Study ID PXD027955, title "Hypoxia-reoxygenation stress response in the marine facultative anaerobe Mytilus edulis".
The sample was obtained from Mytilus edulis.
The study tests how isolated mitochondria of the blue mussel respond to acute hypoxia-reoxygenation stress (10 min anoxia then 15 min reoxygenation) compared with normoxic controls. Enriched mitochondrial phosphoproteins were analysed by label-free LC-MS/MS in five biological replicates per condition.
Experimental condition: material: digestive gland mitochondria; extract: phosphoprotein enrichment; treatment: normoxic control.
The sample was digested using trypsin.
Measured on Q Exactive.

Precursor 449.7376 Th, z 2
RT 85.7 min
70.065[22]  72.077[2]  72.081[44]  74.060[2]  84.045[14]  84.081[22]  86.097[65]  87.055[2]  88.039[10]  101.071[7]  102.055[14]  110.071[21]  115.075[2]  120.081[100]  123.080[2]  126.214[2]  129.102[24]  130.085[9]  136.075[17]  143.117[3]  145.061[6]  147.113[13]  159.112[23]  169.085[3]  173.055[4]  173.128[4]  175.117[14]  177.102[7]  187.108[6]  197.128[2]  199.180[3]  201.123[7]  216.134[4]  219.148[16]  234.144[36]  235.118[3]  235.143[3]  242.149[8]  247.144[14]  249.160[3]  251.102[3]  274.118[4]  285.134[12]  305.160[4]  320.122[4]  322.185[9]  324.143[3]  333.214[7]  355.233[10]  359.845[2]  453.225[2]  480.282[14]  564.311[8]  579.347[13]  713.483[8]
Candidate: DGFVFVSK
ID confidence: very strong, 99%
PTMs: none
Matched intensity: 46%
Cleavages seen: 6 of 7
Order taken from the database: D1-G2
Annotation:
70.065[22] [unknown]  72.077[2] [unknown]  72.081[44] [immonium V]  74.060[2] [unknown]  84.045[14] [unknown]  84.081[22] [immonium K-NH3]  86.097[65] [unknown]  87.055[2] [unknown]  88.039[10] [a1+]  101.071[7] [unknown]  102.055[14] [unknown]  110.071[21] [unknown]  115.075[2] [unknown]  120.081[100] [immonium F]  123.080[2] [unknown]  126.214[2] [unknown]  129.102[24] [y1-H2O+]  130.085[9] [y1-NH3+]  136.075[17] [unknown]  143.117[3] [unknown]  145.061[6] [a2+]  147.113[13] [y1+]  159.112[23] [unknown]  169.085[3] [unknown]  173.055[4] [b2+]  173.128[4] [unknown]  175.117[14] [unknown]  177.102[7] [unknown]  187.108[6] [unknown]  197.128[2] [unknown]  199.180[3] [unknown]  201.123[7] [unknown]  216.134[4] [y2-H2O+]  219.148[16] [unknown]  234.144[36] [y2+]  235.118[3] [unknown]  235.143[3] [unknown]  242.149[8] [unknown]  247.144[14] [unknown]  249.160[3] [unknown]  251.102[3] [unknown]  274.118[4] [unknown]  285.134[12] [unknown]  305.160[4] [unknown]  320.122[4] [b3+]  322.185[9] [unknown]  324.143[3] [unknown]  333.214[7] [y3+]  355.233[10] [unknown]  359.845[2] [unknown]  453.225[2] [unknown]  480.282[14] [y4+]  564.311[8] [unknown]  579.347[13] [y5+]  713.483[8] [unknown]